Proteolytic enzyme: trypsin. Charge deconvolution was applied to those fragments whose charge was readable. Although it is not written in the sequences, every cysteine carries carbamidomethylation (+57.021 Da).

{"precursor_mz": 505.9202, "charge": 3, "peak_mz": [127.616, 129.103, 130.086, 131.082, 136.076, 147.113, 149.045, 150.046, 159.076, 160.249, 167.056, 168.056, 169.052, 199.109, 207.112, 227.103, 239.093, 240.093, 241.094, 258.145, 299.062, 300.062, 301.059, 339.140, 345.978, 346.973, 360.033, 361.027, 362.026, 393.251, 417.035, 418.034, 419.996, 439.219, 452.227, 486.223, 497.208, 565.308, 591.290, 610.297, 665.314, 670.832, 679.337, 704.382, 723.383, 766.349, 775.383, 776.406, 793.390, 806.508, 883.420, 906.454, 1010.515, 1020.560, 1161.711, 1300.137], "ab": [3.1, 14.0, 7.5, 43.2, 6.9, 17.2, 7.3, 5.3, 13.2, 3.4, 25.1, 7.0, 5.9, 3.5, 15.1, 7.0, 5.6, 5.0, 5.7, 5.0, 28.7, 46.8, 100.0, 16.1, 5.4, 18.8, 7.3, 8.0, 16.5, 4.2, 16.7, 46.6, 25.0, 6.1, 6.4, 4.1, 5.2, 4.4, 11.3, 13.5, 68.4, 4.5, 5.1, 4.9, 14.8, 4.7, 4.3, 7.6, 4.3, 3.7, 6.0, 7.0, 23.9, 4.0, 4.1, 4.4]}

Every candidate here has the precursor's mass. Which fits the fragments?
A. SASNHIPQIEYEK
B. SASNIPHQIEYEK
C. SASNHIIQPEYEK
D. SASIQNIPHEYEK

Candidate C. Count of matched b and y ions: 7 for A, 4 for B, 9 for C and 4 for D.

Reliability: firm, 99%
What each peak is: 147.113 = y1 +K; 439.219 = y3 +YE; 665.314 = y5 +PE; 906.454 = y7 +IQ; 679.337 = y11++; 159.076 = b2 +SA; 497.208 = b5 +SNH; 610.297 = b6 +I; 723.383 = b7 +I; 129.103 = y1-H2O; 130.086 = y1-NH3; 258.145 = y2-H2O; 670.832 = y11-NH3++; 131.082 = a2; 339.140 = int. SNH; 452.227 = int. SNHI; 136.076 = imm(Y)